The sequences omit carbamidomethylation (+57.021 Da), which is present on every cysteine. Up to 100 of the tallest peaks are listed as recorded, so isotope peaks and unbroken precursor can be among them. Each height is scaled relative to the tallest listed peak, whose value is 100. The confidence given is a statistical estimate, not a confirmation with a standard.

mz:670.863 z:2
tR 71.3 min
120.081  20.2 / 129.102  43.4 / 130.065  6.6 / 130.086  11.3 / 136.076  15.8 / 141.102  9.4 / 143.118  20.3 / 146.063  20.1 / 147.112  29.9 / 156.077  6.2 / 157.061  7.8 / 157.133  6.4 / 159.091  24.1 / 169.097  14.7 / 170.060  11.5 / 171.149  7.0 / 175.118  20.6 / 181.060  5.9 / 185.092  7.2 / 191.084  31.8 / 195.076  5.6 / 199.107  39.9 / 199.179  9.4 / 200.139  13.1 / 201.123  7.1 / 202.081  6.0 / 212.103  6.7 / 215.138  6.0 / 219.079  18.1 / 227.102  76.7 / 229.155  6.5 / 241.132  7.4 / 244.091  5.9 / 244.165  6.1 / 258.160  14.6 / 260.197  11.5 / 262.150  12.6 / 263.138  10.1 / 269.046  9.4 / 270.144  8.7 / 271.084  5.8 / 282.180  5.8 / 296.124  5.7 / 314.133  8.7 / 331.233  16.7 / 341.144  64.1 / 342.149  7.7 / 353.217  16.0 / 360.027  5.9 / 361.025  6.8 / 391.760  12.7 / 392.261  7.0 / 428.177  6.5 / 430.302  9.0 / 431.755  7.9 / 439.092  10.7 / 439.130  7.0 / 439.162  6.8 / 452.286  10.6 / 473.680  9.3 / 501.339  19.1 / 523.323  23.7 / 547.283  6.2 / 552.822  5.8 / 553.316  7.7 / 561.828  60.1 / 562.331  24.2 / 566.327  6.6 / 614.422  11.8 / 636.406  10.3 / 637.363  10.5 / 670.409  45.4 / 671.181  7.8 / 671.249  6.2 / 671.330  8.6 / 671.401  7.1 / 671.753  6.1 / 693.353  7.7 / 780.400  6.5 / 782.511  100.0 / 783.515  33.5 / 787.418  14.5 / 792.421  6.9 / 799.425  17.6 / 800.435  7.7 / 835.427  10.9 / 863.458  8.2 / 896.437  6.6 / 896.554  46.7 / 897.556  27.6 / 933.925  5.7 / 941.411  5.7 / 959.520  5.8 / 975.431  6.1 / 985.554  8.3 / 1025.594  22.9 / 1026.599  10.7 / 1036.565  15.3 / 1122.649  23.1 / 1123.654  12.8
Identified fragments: y1-H2O (129.102), y1-NH3 (130.086), y1 (147.112), a2 (191.084), b2 (219.079), y2 (260.197), PAL internal (282.180), SPE-H2O internal (296.124), SPE internal (314.133), y3 (331.233), PEN internal (341.144), PEN internal M+1 (342.149), PALA internal (353.217), y8^2+ (391.760), y8^2+ M+1 (392.261), SPEN internal (428.177), y4 (430.302), PALAV internal (452.286), y5 (501.339), PALAVA internal (523.323), y11-H2O^2+ (552.822), y11-NH3^2+ (553.316), y11^2+ (561.828), y11^2+ M+1 (562.331), y6 (614.422), y8 (782.511), y8 M+1 (783.515), y9 (896.554), y9 M+1 (897.556), y10 (1025.594), y10 M+1 (1026.599), y11 (1122.649), y11 M+1 (1123.654)
Ranked matches:
1. MSPENPALAVAIK (confidence 99%)
Mods: none
Molecular formula: C59H101N15O18S
Bonds covered: 10 of 12
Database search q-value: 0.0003
Protein's organism: Homo sapiens
Precursor neutral mass: 1339.711 Da
Specificity: one end was not made by the enzyme
Residues whose order the peaks leave open: M1-S2, P6-A7

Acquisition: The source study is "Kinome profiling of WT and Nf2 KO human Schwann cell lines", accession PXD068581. Derived from Homo sapiens. Conditions of this sample: strain: hTERT ipn02.3 2lambda Schwann cell line; material: cultured Schwann cells; genotype: NF2 knockout; clone: NF2 knockout clone 3; medium: DMEM with 10% fetal bovine serum; extract: multiplexed kinase inhibitor bead (MIB) enrichment. The peptides come from proteins digested with trypsin. MS/MS on Q Exactive HF, fragmentation by HCD.